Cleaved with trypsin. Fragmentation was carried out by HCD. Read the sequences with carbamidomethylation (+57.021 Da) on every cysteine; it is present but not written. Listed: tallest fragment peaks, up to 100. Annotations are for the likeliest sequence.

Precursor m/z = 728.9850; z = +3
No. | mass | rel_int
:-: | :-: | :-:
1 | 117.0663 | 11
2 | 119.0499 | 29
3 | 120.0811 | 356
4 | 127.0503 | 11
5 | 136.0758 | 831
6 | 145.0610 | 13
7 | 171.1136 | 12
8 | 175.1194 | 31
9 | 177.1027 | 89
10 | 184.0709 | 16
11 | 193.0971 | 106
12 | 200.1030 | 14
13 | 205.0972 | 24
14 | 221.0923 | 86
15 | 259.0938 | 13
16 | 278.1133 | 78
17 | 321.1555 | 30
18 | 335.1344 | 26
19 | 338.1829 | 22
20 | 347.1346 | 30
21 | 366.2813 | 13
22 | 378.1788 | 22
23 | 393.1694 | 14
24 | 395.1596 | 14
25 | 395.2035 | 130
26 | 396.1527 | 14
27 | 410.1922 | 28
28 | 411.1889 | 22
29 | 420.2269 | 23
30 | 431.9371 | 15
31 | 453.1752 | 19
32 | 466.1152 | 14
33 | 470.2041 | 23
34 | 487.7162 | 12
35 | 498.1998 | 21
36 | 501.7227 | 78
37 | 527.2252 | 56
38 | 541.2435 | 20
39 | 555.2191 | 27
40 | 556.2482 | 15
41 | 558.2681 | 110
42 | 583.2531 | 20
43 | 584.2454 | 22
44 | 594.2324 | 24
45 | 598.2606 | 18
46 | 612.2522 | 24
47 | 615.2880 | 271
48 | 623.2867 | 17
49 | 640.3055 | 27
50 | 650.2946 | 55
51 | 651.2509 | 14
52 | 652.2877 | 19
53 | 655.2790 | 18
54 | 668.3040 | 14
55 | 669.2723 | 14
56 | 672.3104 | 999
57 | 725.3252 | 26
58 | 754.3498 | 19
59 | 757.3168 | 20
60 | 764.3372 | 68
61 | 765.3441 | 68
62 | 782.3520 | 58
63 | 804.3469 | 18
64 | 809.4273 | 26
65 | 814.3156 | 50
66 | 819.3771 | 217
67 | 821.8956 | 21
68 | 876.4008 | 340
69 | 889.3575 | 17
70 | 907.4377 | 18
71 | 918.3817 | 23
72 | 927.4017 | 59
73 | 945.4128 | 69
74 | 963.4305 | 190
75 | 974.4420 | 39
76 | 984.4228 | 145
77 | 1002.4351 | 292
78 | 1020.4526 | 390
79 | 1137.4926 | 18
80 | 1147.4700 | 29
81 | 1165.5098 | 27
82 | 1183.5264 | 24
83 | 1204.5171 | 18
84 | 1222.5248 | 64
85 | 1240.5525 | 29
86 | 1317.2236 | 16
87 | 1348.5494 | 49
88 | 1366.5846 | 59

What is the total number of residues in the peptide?
It contains 22 residues.

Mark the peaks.
175.1194 y1; 338.1829 y2; 395.2035 y3; 558.2681 y4; 615.2880 y5; 672.3104 y6; 819.3771 y7; 410.1922 y7^2+; 876.4008 y8; 963.4305 y9; 1020.4526 y10; 1183.5264 y11; 1240.5525 y12; 171.1136 b2; 668.3040 b7; 725.3252 b8; 782.3520 b9; 945.4128 b10; 1002.4351 b11; 1165.5098 b12; 1222.5248 b13; 1366.5846 b15; 321.1555 y2-NH3; 378.1788 y3-NH3; 541.2435 y4-NH3; 598.2606 y5-NH3; 655.2790 y6-NH3; 501.7227 y10-H2O^2+; 583.2531 y11-H2O^2+; 612.2522 y12-NH3^2+; 889.3575 y18-NH3^2+; 650.2946 b7-H2O; 764.3372 b9-H2O; 927.4017 b10-H2O; 984.4228 b11-H2O; 1147.4700 b12-H2O; 1204.5171 b13-H2O; 1348.5494 b15-H2O; 640.3055 a7; 754.3498 a9; 974.4420 a11; 117.0663 GS-CO internal; 127.0503 GS-H2O internal; 145.0610 GS internal; 177.1027 GF-CO internal; 193.0971 GY-CO internal; 205.0972 GF internal; 221.0923 GY internal; 278.1133 GYG internal; 335.1344 GYGG internal; 120.0811 imm F; 136.0758 imm Y

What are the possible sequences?
#1 LGYGGGYGGYGYGSGFGGYGYR	confident

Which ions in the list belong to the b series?
b2, b7, b8, b9, b10, b11, b12, b13 and b15.

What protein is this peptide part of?
Keratin-associated protein 19-5 (KRTAP19-5, Q3LI72), residues 35 to 56.

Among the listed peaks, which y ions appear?
y1, y2, y3, y4, y5, y6, y7, y8, y9, y10, y11 and y12.

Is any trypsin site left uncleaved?
There are none.